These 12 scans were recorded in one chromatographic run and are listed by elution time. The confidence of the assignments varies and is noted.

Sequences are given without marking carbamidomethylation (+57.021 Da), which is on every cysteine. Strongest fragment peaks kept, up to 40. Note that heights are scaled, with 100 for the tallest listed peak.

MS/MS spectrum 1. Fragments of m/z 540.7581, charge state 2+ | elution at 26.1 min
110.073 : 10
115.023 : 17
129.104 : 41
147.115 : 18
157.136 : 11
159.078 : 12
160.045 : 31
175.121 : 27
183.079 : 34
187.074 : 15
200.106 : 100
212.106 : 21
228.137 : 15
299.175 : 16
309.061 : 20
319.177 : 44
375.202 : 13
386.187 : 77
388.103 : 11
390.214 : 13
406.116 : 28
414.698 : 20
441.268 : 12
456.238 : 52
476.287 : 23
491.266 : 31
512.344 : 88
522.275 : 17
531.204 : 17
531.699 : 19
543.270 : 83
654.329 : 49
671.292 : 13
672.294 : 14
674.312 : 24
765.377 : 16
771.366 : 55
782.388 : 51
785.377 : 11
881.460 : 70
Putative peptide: GEEDKFAER, 0.80; alternatively something unlisted, 0.20
Measured neutral mass: 1079.502 Da
Annotation:
175.121  y1 +R
375.202  y3 +AE
522.275  y4 +F
187.074  b2 +GE
159.078  a2

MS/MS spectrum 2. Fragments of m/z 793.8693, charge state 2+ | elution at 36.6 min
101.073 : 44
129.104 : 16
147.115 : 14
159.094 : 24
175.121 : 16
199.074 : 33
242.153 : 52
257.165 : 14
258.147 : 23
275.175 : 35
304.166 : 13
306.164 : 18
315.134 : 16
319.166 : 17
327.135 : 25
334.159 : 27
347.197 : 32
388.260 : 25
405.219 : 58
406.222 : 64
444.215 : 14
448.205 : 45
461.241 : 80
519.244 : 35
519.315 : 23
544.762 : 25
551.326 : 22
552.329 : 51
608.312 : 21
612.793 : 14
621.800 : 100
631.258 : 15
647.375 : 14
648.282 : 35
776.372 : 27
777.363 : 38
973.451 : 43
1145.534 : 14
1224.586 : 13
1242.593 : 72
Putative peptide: DTQPGPW[+15.9949]ENIEER, 0.35; alternatively something unlisted, 0.65
Measured neutral mass: 1585.724 Da
Annotation:
175.121  y1 +R
304.166  y2 +E
544.762  y8++
1145.534  y9 +G
1242.593  y10 +P
621.800  y10++
973.451  y7-H2O
1224.586  y10-H2O
612.793  y10-H2O++
199.074  b2-H2O
327.135  b3-H2O
101.073  imm Q
159.094  imm W

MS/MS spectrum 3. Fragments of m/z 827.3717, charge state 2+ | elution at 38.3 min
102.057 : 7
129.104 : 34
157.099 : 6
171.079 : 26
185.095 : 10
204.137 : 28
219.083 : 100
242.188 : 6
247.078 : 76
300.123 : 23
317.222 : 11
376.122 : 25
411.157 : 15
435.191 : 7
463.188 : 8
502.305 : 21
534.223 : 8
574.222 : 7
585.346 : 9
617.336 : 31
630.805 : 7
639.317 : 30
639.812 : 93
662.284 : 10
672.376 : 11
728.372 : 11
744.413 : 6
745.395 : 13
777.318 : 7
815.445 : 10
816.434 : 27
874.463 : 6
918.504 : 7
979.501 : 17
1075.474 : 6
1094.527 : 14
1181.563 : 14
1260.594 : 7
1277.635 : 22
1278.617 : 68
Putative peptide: DMEPSDYAQN[+0.9840]GQLKG, 0.99
Calculated mass: 1652.6988 Da; Explained intensity: 76%; Organism: Carnobacterium maltaromaticum; Measured neutral mass: 1652.729 Da
Annotation:
204.137  y2 +KG
317.222  y3 +L
502.305  y5 +GQ
617.336  y6 +N[+0.9840]
745.395  y7 +Q
816.434  y8 +A
979.501  y9 +Y
1094.527  y10 +D
1181.563  y11 +S
1278.617  y12 +P
639.812  y12++
247.078  b2 +DM
376.122  b3 +E
728.372  y7-NH3
1260.594  y12-H2O
630.805  y12-H2O++
219.083  a2
157.099  int. PS-CO
185.095  int. PS
242.188  int. LK
300.123  int. PSD
463.188  int. PSDY
534.223  int. PSDYA
662.284  int. PSDYAQ
102.057  imm E

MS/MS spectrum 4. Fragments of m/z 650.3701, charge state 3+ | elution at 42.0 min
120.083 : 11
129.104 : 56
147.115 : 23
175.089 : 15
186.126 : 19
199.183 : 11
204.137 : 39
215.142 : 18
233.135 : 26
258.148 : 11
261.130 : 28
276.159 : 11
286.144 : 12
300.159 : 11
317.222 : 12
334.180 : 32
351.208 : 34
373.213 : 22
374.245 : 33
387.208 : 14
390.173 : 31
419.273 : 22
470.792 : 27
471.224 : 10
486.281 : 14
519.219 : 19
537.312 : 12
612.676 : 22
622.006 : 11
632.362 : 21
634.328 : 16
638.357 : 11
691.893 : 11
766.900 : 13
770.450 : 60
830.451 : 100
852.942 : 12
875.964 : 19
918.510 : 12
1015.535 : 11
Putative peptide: ILT[-18.0106]EQALNEGKPANIVEK, 0.25; alternatively ILTE[-18.0106]QALNEGKPANIVEK, 0.15; alternatively something unlisted, 0.60
Measured neutral mass: 1948.088 Da
Annotation under the best match:
147.115  y1 +K
276.159  y2 +E
770.450  y7
691.893  y13++
918.510  y17++
612.676  y17+++
638.357  b6
129.104  y1-H2O
258.148  y2-H2O
199.183  a2

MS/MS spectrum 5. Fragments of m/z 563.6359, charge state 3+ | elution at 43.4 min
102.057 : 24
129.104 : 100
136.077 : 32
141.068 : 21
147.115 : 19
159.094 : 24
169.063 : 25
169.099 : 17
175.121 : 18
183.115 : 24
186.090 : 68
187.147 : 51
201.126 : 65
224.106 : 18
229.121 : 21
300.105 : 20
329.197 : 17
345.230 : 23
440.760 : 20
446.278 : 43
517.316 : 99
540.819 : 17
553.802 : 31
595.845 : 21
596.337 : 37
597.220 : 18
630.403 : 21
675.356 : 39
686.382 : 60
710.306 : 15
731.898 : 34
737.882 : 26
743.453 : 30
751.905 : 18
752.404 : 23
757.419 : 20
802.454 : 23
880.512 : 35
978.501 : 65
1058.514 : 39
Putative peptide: ANMYQSIHTTVIGPR picked at isotope +1, 0.99
Calculated mass: 1686.8512 Da; Explained intensity: 33%; Organism: Carnobacterium maltaromaticum; Measured neutral mass: 1687.886 Da (M+1 peak)
Annotation:
175.121  y1 +R
329.197  y3 +GP
743.453  y7
880.512  y8 +H
440.760  y8++
540.819  y10++ +SI
686.382  y12++ +YQ
751.905  y13++ +M
186.090  b2 +AN
595.845  y11-H2O++
596.337  y11-NH3++
169.063  b2-NH3
300.105  b3-NH3
136.077  imm Y
752.404  y13++ 13C

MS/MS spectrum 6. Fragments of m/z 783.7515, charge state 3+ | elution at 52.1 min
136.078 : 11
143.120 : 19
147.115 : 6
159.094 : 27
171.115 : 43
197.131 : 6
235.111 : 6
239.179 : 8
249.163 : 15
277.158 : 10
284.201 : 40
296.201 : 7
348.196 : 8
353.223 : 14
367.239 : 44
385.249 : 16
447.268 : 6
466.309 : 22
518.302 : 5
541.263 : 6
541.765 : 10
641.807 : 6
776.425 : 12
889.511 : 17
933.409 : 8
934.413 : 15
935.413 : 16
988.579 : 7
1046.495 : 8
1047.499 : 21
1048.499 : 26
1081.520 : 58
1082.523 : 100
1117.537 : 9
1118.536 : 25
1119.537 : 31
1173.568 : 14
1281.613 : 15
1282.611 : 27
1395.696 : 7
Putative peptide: GFEITRDPDAAWVLSGDKLEK picked at isotope +2, 0.90
Calculated mass: 2346.1856 Da; Explained intensity: 11%; Organism: Carnobacterium maltaromaticum; Measured neutral mass: 2348.233 Da (M+2 peak)
Annotation:
147.115  y1 +K
776.425  y7
889.511  y8 +L
988.579  y9 +V
1173.568  b11
159.094  imm W

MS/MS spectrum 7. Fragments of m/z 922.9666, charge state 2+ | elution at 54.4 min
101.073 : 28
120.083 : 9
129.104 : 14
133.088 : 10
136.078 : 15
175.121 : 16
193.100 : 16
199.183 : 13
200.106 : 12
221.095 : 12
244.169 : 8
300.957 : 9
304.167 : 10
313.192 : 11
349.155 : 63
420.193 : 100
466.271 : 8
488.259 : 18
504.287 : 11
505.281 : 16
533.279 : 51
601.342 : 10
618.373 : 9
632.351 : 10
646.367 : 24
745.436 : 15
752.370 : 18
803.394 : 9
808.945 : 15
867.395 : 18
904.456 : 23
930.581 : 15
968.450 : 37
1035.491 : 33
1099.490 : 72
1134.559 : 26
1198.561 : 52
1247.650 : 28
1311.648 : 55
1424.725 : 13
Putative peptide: GYQAILVMTDTM[+15.9949]SIER picked at isotope +1, 0.99
Calculated mass: 1842.8856 Da; Explained intensity: 82%; Organism: Carnobacterium maltaromaticum; Measured neutral mass: 1843.919 Da (M+1 peak)
Annotation:
175.121  y1 +R
304.167  y2 +E
504.287  y4 +SI
752.370  y6 +TM[+15.9949]
867.395  y7 +D
968.450  y8 +T
1099.490  y9 +M
1198.561  y10 +V
1311.648  y11 +L
1424.725  y12 +I
221.095  b2 +GY
349.155  b3 +Q
420.193  b4 +A
533.279  b5 +I
646.367  b6 +L
745.436  b7 +V
1035.491  y9-CH4SO
1134.559  y10-CH4SO
1247.650  y11-CH4SO
193.100  a2
505.281  a5
618.373  a6
200.106  int. QA
313.192  int. QAI
101.073  imm Q
136.078  imm Y

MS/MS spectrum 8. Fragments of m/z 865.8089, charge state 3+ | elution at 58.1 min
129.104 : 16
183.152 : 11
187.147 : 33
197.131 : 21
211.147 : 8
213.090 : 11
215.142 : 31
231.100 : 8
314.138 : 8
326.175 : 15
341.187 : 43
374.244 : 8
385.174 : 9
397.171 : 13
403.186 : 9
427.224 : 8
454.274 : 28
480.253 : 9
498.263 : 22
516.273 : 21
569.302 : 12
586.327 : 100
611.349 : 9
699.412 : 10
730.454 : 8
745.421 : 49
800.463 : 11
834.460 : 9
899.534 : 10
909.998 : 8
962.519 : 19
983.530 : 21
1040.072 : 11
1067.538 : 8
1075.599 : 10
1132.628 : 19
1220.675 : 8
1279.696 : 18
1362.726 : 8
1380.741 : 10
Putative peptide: LTETAIFADSPHELGIVTIPDKIN picked at isotope +1, 0.90
Calculated mass: 2593.3639 Da; Explained intensity: 70%; Organism: Carnobacterium maltaromaticum; Measured neutral mass: 2594.405 Da (M+1 peak)
Annotation:
374.244  y3 +KIN
586.327  y5 +PD
699.412  y6 +I
800.463  y7 +T
899.534  y8 +V
909.998  y17++
983.530  y18++ +F
1040.072  y19++ +I
1075.599  y20++ +A
215.142  b2 +LT
516.273  b5 +ETA
569.302  y5-NH3
197.131  b2-H2O
326.175  b3-H2O
427.224  b4-H2O
498.263  b5-H2O
611.349  b6-H2O
187.147  a2
183.152  int. IP-CO
211.147  int. IP
213.090  int. PD
231.100  int. TE
341.187  int. PDK
403.186  int. TETA
454.274  int. IPDK

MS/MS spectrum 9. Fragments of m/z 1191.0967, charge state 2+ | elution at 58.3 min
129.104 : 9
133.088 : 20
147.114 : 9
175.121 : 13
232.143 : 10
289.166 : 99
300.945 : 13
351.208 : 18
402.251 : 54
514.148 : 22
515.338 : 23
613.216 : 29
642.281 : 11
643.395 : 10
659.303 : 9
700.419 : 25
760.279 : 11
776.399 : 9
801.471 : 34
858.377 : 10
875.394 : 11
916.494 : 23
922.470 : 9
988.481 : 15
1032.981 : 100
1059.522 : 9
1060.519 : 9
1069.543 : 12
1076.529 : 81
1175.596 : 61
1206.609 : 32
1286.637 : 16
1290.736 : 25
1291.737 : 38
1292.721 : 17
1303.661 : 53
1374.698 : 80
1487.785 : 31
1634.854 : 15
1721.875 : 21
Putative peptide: VTTGNGESFLAQVCDTGGAIIGGR picked at isotope +1, 0.95
Calculated mass: 2379.1489 Da; Explained intensity: 64%; Organism: Carnobacterium maltaromaticum; Measured neutral mass: 2380.179 Da (M+1 peak)
Annotation:
175.121  y1 +R
232.143  y2 +G
289.166  y3 +G
402.251  y4 +I
515.338  y5 +I
643.395  y7 +GA
700.419  y8 +G
801.471  y9 +T
916.494  y10 +D
1076.529  y11 +C
1175.596  y12 +V
1303.661  y13 +Q
1374.698  y14 +A
1487.785  y15 +L
1634.854  y16 +F
1721.875  y17 +S
659.303  b7
642.281  b7-NH3
875.394  b9-H2O
988.481  b10-H2O
1059.522  b11-H2O
1060.519  b11-NH3

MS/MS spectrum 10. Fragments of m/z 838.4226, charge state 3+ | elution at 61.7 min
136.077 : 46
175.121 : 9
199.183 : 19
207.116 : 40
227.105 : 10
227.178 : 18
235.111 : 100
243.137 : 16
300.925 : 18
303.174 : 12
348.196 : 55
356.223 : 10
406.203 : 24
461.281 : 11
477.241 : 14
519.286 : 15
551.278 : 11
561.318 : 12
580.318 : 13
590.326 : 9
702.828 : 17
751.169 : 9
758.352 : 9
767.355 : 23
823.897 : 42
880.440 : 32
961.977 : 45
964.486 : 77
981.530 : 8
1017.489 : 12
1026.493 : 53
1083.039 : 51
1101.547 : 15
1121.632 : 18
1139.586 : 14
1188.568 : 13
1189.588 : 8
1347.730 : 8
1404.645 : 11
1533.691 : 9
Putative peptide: YAILEYLIESESHPTADEIYR picked at isotope +1, 0.99
Calculated mass: 2511.2169 Da; Explained intensity: 86%; Organism: Carnobacterium maltaromaticum; Measured neutral mass: 2512.246 Da (M+1 peak)
Annotation:
175.121  y1 +R
580.318  y4 +EIY
964.486  y8
1101.547  y9 +H
551.278  y9++
1404.645  y12 +SES
702.828  y12++
1533.691  y13 +E
767.355  y13++
823.897  y14++ +I
880.440  y15++ +L
961.977  y16++ +Y
1026.493  y17++ +E
1083.039  y18++ +L
1139.586  y19++ +I
235.111  b2 +YA
348.196  b3 +I
461.281  b4 +L
590.326  b5 +E
758.352  y13-H2O++
1017.489  y17-H2O++
207.116  a2
199.183  int. IL-CO
227.178  int. IL
243.137  int. LE
356.223  int. ILE
406.203  int. LEY
519.286  int. ILEY
136.077  imm Y

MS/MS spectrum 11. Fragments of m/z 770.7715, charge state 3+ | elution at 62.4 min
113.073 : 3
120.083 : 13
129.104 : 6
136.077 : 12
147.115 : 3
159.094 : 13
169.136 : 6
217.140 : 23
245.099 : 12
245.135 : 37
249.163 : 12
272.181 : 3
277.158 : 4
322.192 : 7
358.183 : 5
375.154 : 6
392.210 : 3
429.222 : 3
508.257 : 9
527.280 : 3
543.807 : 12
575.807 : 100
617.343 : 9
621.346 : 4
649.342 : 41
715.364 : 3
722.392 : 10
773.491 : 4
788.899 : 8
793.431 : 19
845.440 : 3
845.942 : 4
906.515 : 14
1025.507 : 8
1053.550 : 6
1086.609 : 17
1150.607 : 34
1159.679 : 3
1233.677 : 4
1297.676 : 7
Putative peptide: YLDGTTITATIDGTITALNVKK picked at isotope +1, 0.50; alternatively something unlisted, 0.50
Measured neutral mass: 2309.293 Da (M+1 peak)
Annotation:
147.115  y1 +K
773.491  y7
1159.679  y11
277.158  b2 +YL
1150.607  b11
129.104  y1-H2O
249.163  a2
136.077  imm Y

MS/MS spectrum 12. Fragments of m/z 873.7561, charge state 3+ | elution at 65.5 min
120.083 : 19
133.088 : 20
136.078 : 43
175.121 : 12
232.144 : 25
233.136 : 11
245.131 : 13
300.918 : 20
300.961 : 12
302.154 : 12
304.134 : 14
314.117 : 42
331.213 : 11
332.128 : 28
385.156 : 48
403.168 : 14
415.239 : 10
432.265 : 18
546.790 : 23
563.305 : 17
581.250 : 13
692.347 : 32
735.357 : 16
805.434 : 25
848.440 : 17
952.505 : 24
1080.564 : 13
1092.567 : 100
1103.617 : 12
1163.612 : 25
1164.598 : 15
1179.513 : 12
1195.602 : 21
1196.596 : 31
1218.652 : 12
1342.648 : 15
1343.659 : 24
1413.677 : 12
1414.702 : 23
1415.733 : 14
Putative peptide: TM[+15.9949]NEKEDDLSYLAPFLYSFYR picked at isotope +1, 0.60; alternatively something unlisted, 0.40
Measured neutral mass: 2618.246 Da (M+1 peak)
Annotation:
175.121  y1 +R
735.357  y5
848.440  y6 +L
1092.567  y8 +PF
546.790  y8++
1163.612  y9 +A
581.250  b10-H2O++
120.083  imm F
136.078  imm Y

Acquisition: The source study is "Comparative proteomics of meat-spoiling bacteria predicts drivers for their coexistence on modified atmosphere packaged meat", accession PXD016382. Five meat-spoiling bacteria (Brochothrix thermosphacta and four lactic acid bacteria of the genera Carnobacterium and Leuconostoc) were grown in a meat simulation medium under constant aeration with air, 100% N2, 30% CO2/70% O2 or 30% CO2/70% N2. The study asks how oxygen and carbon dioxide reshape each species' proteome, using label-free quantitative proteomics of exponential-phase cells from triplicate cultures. Experimental condition: material: bacterial cells; medium: meat simulation medium; time: exponential growth phase. The peptides come from proteins digested with trypsin. Mass spectrometer: Q Exactive HF-X. Fragmentation method: HCD.